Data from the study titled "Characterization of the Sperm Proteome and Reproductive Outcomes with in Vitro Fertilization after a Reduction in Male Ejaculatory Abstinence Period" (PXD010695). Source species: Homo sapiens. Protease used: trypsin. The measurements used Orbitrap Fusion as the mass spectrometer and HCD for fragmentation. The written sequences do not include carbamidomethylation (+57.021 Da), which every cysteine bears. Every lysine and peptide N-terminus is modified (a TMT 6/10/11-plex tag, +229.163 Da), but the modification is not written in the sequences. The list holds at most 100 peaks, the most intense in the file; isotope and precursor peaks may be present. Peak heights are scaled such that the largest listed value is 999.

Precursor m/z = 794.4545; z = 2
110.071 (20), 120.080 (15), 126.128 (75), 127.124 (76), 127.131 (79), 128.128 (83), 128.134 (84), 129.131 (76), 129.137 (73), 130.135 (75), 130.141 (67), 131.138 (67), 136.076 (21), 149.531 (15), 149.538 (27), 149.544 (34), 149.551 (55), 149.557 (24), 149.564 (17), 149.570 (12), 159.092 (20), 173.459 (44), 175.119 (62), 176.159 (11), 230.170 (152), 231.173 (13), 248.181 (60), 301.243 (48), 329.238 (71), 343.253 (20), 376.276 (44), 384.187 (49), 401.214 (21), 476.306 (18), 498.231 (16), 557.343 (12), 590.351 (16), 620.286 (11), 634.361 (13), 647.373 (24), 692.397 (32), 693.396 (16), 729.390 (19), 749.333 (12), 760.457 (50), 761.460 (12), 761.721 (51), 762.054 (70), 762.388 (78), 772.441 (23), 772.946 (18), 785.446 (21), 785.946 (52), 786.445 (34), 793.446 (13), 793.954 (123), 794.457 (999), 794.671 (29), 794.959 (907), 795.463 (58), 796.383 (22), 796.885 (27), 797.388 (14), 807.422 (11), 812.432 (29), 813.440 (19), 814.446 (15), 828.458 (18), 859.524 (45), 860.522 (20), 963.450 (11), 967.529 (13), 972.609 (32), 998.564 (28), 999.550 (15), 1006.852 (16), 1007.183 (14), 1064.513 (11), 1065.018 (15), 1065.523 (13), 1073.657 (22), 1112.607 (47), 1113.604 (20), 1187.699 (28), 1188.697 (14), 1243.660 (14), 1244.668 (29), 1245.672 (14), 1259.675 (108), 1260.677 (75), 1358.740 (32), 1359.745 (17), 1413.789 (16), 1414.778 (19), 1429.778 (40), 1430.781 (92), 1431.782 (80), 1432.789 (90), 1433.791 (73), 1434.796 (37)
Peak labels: [(175.119, "y1 +R"), (401.214, "y3 +PE"), (729.390, "y6 +LTN"), (828.458, "y7 +V"), (998.564, "y9 +GL"), (1112.607, "y10 +N"), (1259.675, "y11 +F"), (329.238, "b1 +V"), (476.306, "b2 +F"), (590.351, "b3 +N"), (647.373, "b4 +G"), (760.457, "b5 +L"), (859.524, "b6 +V"), (972.609, "b7 +L"), (1073.657, "b8 +T"), (1187.699, "b9 +N"), (1413.789, "b11 +PE"), (384.187, "y3-NH3"), (498.231, "y4-NH3"), (301.243, "a1"), (785.446, "prec-H2O++"), (785.946, "prec-NH3++"), (794.457, "prec++"), (120.080, "Imm-F"), (230.170, "cleaved tag"), (126.128, "reporter ion"), (127.124, "reporter ion"), (127.131, "reporter ion"), (128.128, "reporter ion"), (128.134, "reporter ion"), (129.131, "reporter ion"), (129.137, "reporter ion"), (130.135, "reporter ion"), (130.141, "reporter ion"), (131.138, "reporter ion"), (231.173, "cleaved tag iso1"), (761.460, "b5 iso1"), (786.445, "prec-NH3++ iso1"), (794.959, "prec++ iso1"), (795.463, "prec++ iso2"), (860.522, "b6 iso1"), (1113.604, "y10 iso1"), (1188.697, "b9 iso1"), (1260.677, "y11 iso1")]
Candidate sequences:
1. VFNGLVLTNPER (confident, 99%)
Modifications: only the fixed ones; Precursor error: -2.4 ppm; Share of listed intensity explained: 69%; Bond coverage: 10 of 11; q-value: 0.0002; From protein: Dynein axonemal heavy chain 10 (DNAH10, Q8IVF4); Position in protein: 2662-2673; Protein's organism: Homo sapiens; Precursor neutral mass: 1586.894 Da; Stretches of unproven order: P10-E11